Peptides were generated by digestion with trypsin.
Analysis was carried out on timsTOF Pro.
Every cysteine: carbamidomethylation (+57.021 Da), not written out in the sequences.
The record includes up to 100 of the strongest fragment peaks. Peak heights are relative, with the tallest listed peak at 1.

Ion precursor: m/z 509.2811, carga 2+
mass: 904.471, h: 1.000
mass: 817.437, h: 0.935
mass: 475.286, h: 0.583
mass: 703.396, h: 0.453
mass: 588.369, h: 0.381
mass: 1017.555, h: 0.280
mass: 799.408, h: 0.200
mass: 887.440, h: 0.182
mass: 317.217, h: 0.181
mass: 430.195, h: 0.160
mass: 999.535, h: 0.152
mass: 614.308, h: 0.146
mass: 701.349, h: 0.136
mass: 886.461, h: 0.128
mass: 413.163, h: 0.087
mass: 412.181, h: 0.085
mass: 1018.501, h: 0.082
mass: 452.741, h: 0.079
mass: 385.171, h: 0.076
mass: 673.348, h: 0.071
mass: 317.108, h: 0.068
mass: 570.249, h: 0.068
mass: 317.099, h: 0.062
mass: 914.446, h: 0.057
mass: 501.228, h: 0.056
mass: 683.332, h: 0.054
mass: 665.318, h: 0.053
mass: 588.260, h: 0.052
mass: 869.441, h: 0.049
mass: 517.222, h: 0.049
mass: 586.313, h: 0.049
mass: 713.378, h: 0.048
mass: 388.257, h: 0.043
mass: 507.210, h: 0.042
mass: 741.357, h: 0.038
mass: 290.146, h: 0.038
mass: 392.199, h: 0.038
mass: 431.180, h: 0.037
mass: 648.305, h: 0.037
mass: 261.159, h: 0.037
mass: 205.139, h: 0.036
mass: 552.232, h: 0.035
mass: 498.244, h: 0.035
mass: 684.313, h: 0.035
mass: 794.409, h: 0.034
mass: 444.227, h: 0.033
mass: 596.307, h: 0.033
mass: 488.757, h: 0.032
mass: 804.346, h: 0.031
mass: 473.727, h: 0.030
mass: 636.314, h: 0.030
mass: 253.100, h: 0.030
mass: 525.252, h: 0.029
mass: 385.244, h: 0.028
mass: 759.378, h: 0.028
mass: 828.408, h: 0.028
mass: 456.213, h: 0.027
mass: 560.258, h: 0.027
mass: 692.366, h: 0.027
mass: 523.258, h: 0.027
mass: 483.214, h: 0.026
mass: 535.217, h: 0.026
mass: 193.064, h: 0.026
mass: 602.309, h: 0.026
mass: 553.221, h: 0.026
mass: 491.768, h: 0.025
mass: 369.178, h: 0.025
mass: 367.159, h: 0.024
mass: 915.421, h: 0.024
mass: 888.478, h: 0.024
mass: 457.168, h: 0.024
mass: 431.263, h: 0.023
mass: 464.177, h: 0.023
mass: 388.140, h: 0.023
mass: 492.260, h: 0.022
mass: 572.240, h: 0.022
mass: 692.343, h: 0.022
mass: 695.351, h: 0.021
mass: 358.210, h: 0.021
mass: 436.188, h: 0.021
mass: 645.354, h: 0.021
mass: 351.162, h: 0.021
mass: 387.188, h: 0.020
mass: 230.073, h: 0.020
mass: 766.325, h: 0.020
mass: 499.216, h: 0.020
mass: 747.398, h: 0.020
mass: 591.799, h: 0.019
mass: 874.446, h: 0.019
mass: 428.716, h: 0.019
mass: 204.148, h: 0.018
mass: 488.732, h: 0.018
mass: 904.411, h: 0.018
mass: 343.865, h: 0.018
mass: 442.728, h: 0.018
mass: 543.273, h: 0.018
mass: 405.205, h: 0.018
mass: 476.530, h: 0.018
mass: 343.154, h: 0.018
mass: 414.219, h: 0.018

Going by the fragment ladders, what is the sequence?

Converting the precursor at m/z 509.2811 (2+) to neutral mass gives 1016.548 Da.

Stepping through the y ions from the C-terminus, beginning from water plus a proton (19.018):
y(n) 317.217: +298.199 = an unassigned stretch
y(n) 388.257: +71.040 = A
y(n) 475.286: +87.029 = S
y(n) 588.369: +113.083 = L/I
y(n) 703.396: +115.027 = D
y(n) 817.437: +114.041 = N
y(n) 904.471: +87.034 = S
Subtracting the last y ion from MH+: 113.08 = L/I

The b series goes from the N-terminus, and its starting value is a proton (1.007):
b(n) 430.195: +429.188 = an unassigned stretch
b(n) 543.273: +113.078 = L/I
b(n) 701.349: +158.076 = a gap, perhaps A + S, or G + T
Remaining mass between the last b ion and MH+ - H2O: 298.20 = an unassigned stretch

Reading, N- to C-terminus: LSNDLSA(298.199 Da) (unresolved stretches are given as masses). Leu and Ile weigh the same, so both are written L.

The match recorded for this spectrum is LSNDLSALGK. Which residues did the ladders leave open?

The gap of 298.199 is LGK, calculated 298.200.
The whole peptide comes to 1016.550 Da, against 1016.548 measured.

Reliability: firm
Explained peaks: 904.471 y9; 817.437 y8; 475.286 y5; 703.396 y7; 588.369 y6; 1017.555 prec; 887.440 y9-NH3; 317.217 y3; 430.195 b4; 701.349 b7; 886.461 y9-H2O; 413.163 b4-NH3; 412.181 b4-H2O; 452.741 y9++; 673.348 a7; 317.108 internal SND; 683.332 b7-H2O; 388.257 y4; 684.313 b7-NH3; 444.227 y9-NH3++; 385.244 internal LSAL; 387.188 internal DLSA; 543.273 b5